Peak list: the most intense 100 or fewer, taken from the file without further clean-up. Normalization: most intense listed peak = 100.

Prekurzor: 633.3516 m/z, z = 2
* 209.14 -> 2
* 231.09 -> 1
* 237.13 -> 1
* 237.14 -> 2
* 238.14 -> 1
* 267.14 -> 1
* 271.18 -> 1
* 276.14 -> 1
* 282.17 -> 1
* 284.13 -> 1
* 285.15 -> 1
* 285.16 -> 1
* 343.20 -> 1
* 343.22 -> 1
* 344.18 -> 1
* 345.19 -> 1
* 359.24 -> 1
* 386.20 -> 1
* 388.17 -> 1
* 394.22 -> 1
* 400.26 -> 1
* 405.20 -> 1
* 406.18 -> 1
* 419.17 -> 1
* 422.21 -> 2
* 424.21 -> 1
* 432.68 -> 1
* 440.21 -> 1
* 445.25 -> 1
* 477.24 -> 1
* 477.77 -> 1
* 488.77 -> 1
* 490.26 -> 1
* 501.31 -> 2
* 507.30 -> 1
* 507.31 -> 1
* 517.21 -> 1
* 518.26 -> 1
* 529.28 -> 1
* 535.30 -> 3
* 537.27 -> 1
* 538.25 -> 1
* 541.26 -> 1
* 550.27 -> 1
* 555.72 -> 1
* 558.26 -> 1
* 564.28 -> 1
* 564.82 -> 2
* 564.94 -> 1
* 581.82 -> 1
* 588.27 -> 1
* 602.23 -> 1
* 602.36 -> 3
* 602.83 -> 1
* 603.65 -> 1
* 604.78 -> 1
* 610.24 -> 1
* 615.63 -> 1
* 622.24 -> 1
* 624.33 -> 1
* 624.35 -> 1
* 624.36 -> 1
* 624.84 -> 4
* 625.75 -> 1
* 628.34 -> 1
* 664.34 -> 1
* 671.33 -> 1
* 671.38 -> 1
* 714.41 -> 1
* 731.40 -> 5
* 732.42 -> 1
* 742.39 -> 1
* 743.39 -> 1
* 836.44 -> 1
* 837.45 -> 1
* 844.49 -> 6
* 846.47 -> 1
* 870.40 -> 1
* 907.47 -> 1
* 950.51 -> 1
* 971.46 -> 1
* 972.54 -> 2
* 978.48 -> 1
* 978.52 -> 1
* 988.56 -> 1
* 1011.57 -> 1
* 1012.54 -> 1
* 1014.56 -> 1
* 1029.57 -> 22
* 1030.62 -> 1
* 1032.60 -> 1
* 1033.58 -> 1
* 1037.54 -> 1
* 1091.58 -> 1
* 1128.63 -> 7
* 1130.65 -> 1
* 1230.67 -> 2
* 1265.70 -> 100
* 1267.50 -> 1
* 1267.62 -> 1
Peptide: HVGQIETAAALR (very high, 99%)
Modified residues: none | Chemical formula: C54H92N18O17 | Theoretical neutral mass: 1264.6888 Da | Mass error: -0.1 ppm | Bond coverage: 11 of 11 | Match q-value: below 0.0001 | Protein match: Histidine ammonia-lyase (hutH, B8H2S1) | Taxon: Caulobacter vibrioides | Measured neutral mass: 1264.689 Da
Peak assignments:
1265.70 precursor
1029.57 y10
1128.63 y11
844.49 y8
731.40 y7
624.84 precursor-NH3^2
535.30 b5
602.36 y6
972.54 y9
209.14 a2
237.14 b2
422.21 b4
501.31 y5
564.82 y11^2
664.34 b6
394.22 a4
507.30 a5
1091.58 b11
285.16 VGQ internal
359.24 y3
836.44 b8
1012.54 y10-NH3
344.18 IET internal
271.18 y2-NH3
276.14 b3-H2O
907.47 b9
1011.57 y10-H2O
978.48 b10
624.35 precursor-H2O^2
477.77 y9-H2O^2
518.26 b5-NH3
950.51 a10

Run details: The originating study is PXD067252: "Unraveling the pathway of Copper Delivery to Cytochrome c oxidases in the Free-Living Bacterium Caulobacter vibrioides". Organism of origin: Caulobacter vibrioides NA1000. Enzyme: trypsin. Recorded on timsTOF Pro.